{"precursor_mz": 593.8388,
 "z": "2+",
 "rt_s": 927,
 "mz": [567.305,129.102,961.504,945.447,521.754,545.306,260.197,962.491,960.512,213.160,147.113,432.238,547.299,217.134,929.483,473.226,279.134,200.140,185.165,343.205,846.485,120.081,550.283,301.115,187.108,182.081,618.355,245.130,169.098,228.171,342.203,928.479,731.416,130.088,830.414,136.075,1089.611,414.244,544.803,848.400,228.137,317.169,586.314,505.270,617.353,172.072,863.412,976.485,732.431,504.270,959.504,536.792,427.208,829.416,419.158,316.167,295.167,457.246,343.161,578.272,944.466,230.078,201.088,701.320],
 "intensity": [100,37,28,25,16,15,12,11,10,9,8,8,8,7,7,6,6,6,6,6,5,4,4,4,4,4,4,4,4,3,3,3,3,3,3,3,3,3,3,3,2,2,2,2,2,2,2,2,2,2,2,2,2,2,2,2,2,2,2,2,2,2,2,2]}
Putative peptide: VKDNIIEDIK
Estimated probability: 90%
Also possible: none in contention
Modifications: none
Chemical formula: C52H91N13O18
Intensity explained: 17%
Bond coverage: 6 of 9
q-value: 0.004
Protein: Nitrogen fixation protein NifU (SAMN02745219_02286, A0A1M6IDA3)
Residues: 43-52
Labelled peaks: y1 (147.113), y2 (260.197), y4 (504.270), y5 (617.353), y8 (959.504), b2 (228.171), b4 (457.246), b6++ (342.203), y1-H2O (129.102), y1-NH3 (130.088)

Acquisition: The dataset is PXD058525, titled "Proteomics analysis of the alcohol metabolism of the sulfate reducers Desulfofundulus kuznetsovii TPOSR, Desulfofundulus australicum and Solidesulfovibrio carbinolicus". Experimental condition: organism: Desulfofundulus kuznetsovii; strain: TPOSR; material: cells; genotype: wild type; treatment: electron donor: lactate (control); dose: 20 mM; time: mid-exponential phase; setting: 55 °C. Digestion: trypsin. The measurements used Orbitrap Exploris 480 as the mass spectrometer and HCD for fragmentation.